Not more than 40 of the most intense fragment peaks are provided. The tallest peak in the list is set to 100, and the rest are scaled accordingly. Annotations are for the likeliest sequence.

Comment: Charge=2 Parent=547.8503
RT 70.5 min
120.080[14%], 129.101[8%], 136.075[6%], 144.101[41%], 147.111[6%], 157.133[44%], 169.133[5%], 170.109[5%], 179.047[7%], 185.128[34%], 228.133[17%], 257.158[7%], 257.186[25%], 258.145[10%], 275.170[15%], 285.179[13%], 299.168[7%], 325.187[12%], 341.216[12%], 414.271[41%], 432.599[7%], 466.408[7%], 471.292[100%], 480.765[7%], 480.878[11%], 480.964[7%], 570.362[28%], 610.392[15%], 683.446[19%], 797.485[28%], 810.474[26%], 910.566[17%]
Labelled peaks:
- y1 +K, 147.111
- y2 +Q, 275.170
- y4 +PV, 471.292
- y5 +V, 570.362
- y6 +L, 683.446
- y7 +N, 797.485
- y8 +L, 910.566
- b2 +AL, 185.128
- y1-H2O, 129.101
- y2-H2O, 257.158
- y2-NH3, 258.145
- a2, 157.133
- int. LN, 228.133
- int. PVQ, 325.187
- int. LLN, 341.216
Ranked matches: {"ALLNLVPVQK": 0.99}
Modifications: none
Chemical formula: C51H91N13O13
Bonds covered: 7 of 9
Taxon: Mus musculus
Order taken from the database: A1-L2, P7-V8

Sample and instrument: The sample comes from Mus musculus. Protease: trypsin. Note that the instrument was Orbitrap Fusion.